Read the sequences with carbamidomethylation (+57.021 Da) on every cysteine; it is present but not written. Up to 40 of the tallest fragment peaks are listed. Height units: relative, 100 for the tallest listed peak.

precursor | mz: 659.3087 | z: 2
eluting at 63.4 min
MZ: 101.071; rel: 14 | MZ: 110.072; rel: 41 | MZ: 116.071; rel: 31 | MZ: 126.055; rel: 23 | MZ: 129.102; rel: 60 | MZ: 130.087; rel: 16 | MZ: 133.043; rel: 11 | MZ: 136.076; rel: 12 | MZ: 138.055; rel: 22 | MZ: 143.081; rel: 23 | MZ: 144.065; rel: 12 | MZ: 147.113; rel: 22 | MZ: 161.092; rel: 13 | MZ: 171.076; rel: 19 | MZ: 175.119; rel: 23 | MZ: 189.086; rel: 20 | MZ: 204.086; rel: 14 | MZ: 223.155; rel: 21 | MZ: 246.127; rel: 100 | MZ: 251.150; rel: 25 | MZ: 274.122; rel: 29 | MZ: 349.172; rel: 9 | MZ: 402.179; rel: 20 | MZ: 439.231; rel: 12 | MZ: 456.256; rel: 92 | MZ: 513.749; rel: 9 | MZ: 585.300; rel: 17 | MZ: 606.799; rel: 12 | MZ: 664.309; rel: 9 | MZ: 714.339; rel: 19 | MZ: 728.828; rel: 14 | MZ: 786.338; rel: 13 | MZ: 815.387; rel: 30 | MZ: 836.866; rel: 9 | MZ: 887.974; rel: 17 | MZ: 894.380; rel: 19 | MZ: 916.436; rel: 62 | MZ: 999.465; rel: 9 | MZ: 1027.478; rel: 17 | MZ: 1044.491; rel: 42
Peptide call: CLQTTEEPPSR
Estimated probability: 0.99
Calculated mass: 1316.6031 Da
Explained intensity: 51%
Backbone bonds with an ion: 7 of 10
Taxon: Homo sapiens
Measured neutral mass: 1316.603 Da
Order not shown by the fragments: C1-L2, P8-S10
Annotated peaks: a2 at 246.127 | y4 at 456.256 | y8 at 916.436 | y9 at 1044.491 | y7 at 815.387 | b2 at 274.122 | y1 at 175.119 | b3 at 402.179 | y6 at 714.339 | y9-NH3 at 1027.478 | y5 at 585.300 | Imm-Q at 101.071 | y4-NH3 at 439.231 | a1 at 133.043 | y9-H2O++ at 513.749

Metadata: The sample analysed here came from Homo sapiens. Proteins were cut into peptides with trypsin. The experiment used HCD for fragmentation.